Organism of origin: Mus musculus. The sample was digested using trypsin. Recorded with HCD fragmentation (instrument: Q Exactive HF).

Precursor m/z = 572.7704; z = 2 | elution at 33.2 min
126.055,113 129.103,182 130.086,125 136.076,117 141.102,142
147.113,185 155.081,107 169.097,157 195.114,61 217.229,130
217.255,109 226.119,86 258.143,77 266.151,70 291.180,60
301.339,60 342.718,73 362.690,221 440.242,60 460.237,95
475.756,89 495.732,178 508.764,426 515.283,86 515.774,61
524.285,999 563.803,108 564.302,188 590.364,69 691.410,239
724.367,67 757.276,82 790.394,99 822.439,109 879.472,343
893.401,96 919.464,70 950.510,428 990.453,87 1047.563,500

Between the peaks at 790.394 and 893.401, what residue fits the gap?
The residue mass of cysteine (C) is 103.009, which matches the gap of 103.007.

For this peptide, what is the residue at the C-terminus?
K (lysine).

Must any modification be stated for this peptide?
No modifications to list.

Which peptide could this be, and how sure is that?
PGPCSEADLQK
Match confidence: 99%

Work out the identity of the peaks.
147.113 y1
129.103 y1-H2O
495.732 y9++
130.086 y1-NH3
155.081 b2
790.394 y7
893.401 y8
990.453 y9
757.276 b8
258.143 y2-NH3

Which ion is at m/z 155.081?
m/z 155.081 corresponds to b2, i.e. the first 2 residues (PG), charge 1+.

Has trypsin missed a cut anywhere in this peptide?
No.

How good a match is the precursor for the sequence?
The theoretical value, m/z 572.7688, yields a relative error of +2.8 ppm.

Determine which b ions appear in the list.
b2 and b8.